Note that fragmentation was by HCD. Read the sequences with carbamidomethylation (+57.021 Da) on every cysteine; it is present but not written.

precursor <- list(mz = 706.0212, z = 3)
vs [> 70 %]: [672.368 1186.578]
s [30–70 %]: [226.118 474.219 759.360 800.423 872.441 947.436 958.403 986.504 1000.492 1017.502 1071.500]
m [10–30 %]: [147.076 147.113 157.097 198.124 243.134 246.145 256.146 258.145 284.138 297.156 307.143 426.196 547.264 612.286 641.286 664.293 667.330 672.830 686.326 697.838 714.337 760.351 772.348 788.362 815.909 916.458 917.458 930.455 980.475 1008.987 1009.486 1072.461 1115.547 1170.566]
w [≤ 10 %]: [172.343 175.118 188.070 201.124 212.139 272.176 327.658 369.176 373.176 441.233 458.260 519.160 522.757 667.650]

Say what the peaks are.
759.360 = y12^2, 872.441 = y14^2, 1000.492 = y8-17, 1017.502 = y8, 641.286 = y5, 1009.486 = y17^2 13C, 815.909 = y13^2, 157.097 = b2, 1008.987 = y17^2, 788.362 = y6, 246.145 = y2, 980.475 = y16^2, 147.076 = y1, 917.458 = y7 13C, 916.458 = y7, 258.145 = b3, 686.326 = y11-17^2, 373.176 = b4

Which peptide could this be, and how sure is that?
VGTDLLEEEITKFEEHVQ
Estimated confidence: very high, 99%
Probably co-isolated: YQWHVEDLVPWIEDCK, charge 3, m/z 706.33; its peaks: 147.113 = y1, 307.143 = y2, 664.293 = y5, 714.337 = b5, 958.403 = b7, 1170.566 = b9